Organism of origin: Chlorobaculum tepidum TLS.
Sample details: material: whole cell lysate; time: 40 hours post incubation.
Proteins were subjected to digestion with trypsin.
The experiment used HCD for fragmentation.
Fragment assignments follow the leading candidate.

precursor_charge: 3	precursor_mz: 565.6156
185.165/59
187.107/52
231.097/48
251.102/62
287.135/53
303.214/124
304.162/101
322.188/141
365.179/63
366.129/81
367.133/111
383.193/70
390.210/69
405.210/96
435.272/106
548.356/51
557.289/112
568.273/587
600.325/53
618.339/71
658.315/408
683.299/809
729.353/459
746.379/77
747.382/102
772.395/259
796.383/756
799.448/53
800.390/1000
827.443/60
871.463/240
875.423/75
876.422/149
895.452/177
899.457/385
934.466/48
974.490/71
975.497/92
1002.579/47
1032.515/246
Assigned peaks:
ion	m/z
y2	304.16
y3	405.21
y4	568.27
y5	683.30
y6	796.38
y7	895.45
b6	658.32
b7	729.35
b7(2+)	365.18
b8	800.39
b9	899.46
y2-NH3	287.14
a8	772.40
a9	871.46
int TE	231.10
Candidate: VRTEGDAAVLDYTER
Match confidence: 0.99
Molecular formula: C71H115N21O27; Monoisotopic mass: 1693.8271 Da; Precursor mass error: -1.3 ppm; Matched intensity: 71%; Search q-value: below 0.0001; Organism: Chlorobaculum tepidum; Residues whose order the peaks leave open: V1-D6, E14-R15